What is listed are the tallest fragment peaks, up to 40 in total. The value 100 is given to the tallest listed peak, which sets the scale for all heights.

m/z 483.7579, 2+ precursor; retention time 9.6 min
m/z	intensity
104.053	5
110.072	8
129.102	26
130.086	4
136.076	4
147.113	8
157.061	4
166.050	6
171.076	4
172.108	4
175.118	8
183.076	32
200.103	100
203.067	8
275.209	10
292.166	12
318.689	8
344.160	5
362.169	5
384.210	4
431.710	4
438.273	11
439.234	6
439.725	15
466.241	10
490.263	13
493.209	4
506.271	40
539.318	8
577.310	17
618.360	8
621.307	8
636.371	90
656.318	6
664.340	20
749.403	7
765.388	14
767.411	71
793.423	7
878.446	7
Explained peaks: 200.103: b2, 636.371: y5, 767.411: y6, 183.076: b2-NH3, 129.102: y1-H2O, 439.725: y7-NH3(2+), 490.263: int PTYK, 292.166: int YK, 438.273: y3, 275.209: y2, 618.360: y5-H2O, 318.689: y5(2+), 147.113: y1, 539.318: y4, 878.446: y7-NH3, 749.403: y6-H2O, 439.234: y7-H2O(2+), 344.160: int PTY-H2O, 104.053: imm. M, 362.169: int PTY, 493.209: int MPTY, 136.076: imm. Y, 384.210: y6(2+), 130.086: y1-NH3, 172.108: a2
Candidate: AQMPTYKK, probability 0.99
Modified residues: none | Chemical formula: C43H71N11O12S | Intensity explained: 74% | Bond coverage: 6 of 7 | Order not fixed by the main ion series: A1-Q2
Likely co-fragmented peptide: SDTSAPAYR (2+, m/z 484.23): 175.118: y1, 203.067: b2, 506.271: y4, 577.310: y5, 664.340: y6, 765.388: y7

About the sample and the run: Taxonomy: Akkermansia muciniphila ATCC BAA-835. Sample details: strain: MucT (ATCC BAA-835); material: cells; medium: basal medium; treatment: vehicle control; time: 21 h. The protease here was trypsin. MS/MS on Orbitrap Exploris 480, fragmentation by HCD.